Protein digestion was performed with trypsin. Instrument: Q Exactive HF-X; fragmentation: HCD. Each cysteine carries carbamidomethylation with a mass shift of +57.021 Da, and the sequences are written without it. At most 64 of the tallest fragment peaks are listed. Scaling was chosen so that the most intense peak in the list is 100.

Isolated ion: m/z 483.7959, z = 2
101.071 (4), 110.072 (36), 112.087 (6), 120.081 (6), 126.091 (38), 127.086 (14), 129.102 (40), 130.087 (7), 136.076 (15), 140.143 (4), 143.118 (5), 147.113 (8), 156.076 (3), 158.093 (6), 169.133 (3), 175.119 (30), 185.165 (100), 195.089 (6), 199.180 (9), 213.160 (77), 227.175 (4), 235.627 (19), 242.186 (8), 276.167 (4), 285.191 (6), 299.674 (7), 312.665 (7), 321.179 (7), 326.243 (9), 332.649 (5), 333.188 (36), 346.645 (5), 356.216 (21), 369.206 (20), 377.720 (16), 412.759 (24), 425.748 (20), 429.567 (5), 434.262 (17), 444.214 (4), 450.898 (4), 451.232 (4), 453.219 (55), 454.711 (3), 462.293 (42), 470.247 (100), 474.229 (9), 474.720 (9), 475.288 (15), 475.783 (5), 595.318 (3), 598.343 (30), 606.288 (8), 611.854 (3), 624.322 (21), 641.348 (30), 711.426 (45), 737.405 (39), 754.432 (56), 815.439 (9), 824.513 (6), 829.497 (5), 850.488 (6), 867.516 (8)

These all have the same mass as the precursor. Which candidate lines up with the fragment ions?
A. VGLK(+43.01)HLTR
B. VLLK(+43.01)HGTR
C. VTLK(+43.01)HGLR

Chosen: B (VLLK(+43.01)HGTR). Matching the b and y ions to the spectrum gives 4 for A, 13 for B and 3 for C.

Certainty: probable
Explained peaks:
  110.072 immonium H
  112.087 immonium R-NH3
  158.093 y1-NH3
  175.119 y1
  185.165 a2
  195.089 HG internal
  199.180 LL-CO internal
  213.160 b2
  227.175 LL internal
  235.627 y4²⁺
  276.167 y2
  285.191 LK(+43.01) internal
  312.665 y5-NH3²⁺
  321.179 y5²⁺
  326.243 b3
  333.188 y3
  369.206 y6-NH3²⁺
  377.720 y6²⁺
  425.748 y7-NH3²⁺
  434.262 y7²⁺
  453.219 y4-NH3
  470.247 y4
  624.322 y5-NH3
  641.348 y5
  737.405 y6-NH3
  754.432 y6
  850.488 y7-NH3
  867.516 y7